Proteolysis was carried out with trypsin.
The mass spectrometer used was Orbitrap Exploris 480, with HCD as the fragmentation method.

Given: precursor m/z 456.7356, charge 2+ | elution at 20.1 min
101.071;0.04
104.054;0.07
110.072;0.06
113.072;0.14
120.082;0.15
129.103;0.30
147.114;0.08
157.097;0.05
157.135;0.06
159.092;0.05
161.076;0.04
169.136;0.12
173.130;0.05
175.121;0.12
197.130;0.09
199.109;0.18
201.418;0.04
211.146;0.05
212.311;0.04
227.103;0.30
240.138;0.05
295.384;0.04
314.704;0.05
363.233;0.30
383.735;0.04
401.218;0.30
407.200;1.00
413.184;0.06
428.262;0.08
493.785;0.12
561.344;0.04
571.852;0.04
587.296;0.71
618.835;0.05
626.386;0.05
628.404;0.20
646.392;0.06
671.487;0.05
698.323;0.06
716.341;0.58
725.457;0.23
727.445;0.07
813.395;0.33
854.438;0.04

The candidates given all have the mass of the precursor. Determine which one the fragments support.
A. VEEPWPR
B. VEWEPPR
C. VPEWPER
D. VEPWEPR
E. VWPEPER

C: VPEWPER. b and y ion matches: 3 for A, 3 for B, 7 for C, 5 for D and 4 for E.

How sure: 0.99
Labelled peaks: 159.092 W immonium, 169.136 a2, 175.121 y1, 197.130 b2, 199.109 internal-PE-CO, 227.103 internal-PE, 401.218 y3, 407.200 y6 2+, 413.184 internal-PEW, 587.296 y4, 698.323 y5-H2O, 716.341 y5, 813.395 y6